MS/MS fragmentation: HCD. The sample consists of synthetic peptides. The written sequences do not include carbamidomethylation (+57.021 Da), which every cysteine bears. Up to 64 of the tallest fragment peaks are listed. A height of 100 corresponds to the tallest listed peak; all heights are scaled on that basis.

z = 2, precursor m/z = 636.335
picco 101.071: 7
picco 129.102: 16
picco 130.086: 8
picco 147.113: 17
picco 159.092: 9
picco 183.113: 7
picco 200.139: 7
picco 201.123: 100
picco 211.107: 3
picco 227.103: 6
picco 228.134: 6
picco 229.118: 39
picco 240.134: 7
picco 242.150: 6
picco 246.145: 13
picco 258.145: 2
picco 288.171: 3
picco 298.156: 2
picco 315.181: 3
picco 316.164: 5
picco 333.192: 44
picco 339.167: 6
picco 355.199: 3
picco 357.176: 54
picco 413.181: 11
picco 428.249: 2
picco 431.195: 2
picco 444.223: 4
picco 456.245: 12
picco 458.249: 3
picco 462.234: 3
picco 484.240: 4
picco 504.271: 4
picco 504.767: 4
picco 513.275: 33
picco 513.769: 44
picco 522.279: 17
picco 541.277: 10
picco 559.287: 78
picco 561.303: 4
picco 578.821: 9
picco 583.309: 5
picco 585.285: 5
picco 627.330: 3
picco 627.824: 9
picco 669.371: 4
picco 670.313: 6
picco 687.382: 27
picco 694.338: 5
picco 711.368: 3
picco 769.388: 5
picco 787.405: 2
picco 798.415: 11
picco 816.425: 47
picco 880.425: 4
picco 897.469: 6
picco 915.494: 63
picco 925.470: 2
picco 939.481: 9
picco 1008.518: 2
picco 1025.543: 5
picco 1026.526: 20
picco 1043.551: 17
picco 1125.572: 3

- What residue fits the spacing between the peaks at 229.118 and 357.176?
  Delta = 128.058; match: glutamine (Q) (residue mass 128.059).

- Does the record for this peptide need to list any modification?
  No.

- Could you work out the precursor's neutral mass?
  Neutral mass = 2 × (m/z − 1.00728) = 1270.655 Da.

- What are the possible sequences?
  DLQVEKPEWK
Match probability: 99%

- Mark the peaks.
  147.113 -> y1+, 333.192 -> y2+, 462.234 -> y3+, 559.287 -> y4+, 687.382 -> y5+, 816.425 -> y6+, 915.494 -> y7+, 458.249 -> y7++, 1043.551 -> y8+, 522.279 -> y8++, 578.821 -> y9++, 229.118 -> b2+, 357.176 -> b3+, 456.245 -> b4+, 585.285 -> b5+, 939.481 -> b8+, 129.102 -> y1-H2O+, 130.086 -> y1-NH3+, 315.181 -> y2-H2O+, 316.164 -> y2-NH3+, 444.223 -> y3-H2O+, 541.277 -> y4-H2O+, 669.371 -> y5-H2O+, 798.415 -> y6-H2O+, 1025.543 -> y8-H2O+, 1026.526 -> y8-NH3+, 513.275 -> y8-H2O++, 513.769 -> y8-NH3++, 211.107 -> b2-H2O+, 339.167 -> b3-H2O+, 201.123 -> a2+, 428.249 -> a4+, 627.330 -> precursor-H2O++, 627.824 -> precursor-NH3++, 200.139 -> QV-CO internal, 227.103 -> PE internal, 228.134 -> QV internal, 240.134 -> EK-H2O internal, 242.150 -> LQ internal, 258.145 -> EK internal, 355.199 -> EKP internal, 413.181 -> PEW internal, 484.240 -> EKPE internal, 101.071 -> Imm-Q, 159.092 -> Imm-W

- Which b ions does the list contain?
  b2, b3, b4, b5 and b8.

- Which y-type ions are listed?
  y1, y2, y3, y4, y5, y6, y7, y8 and y9.